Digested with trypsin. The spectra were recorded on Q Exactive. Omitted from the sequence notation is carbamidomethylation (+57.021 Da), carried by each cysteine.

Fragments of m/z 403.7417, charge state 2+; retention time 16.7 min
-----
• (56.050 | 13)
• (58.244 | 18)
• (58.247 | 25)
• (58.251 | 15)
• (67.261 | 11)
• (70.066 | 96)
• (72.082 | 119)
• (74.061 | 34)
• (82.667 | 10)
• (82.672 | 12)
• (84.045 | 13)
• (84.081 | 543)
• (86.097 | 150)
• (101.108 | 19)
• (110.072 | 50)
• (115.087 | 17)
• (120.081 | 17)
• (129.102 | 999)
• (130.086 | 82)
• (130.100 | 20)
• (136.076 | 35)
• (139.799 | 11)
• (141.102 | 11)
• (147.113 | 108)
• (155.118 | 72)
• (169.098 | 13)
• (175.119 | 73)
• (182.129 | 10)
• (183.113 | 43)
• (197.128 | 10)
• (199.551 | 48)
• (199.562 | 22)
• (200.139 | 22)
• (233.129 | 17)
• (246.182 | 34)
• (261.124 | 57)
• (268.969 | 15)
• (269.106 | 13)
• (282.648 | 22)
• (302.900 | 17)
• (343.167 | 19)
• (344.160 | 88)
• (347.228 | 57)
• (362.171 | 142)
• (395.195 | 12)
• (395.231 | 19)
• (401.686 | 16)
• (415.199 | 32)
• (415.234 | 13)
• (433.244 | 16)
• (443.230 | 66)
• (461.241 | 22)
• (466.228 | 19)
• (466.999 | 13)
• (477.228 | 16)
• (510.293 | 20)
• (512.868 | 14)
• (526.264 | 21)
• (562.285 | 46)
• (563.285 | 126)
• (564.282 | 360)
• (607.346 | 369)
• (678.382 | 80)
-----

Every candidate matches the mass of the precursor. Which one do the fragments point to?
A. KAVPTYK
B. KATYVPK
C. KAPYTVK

Answer: C

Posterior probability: 99%
Annotated peaks:
y1-H2O: 129.10
imm(K-NH3): 84.08
y5: 607.35
internal PYT: 362.17
imm(V): 72.08
y1: 147.11
imm(P): 70.07
internal PYT-H2O: 344.16
y1-NH3: 130.09
y6: 678.38
b4-NH3: 443.23
y3: 347.23
b2-NH3: 183.11
imm(Y): 136.08
y2: 246.18
imm(T): 74.06
b2: 200.14
internal PYTV: 461.24
y4: 510.29
a1: 101.11
p-NH3++: 395.23
b2-H2O: 182.13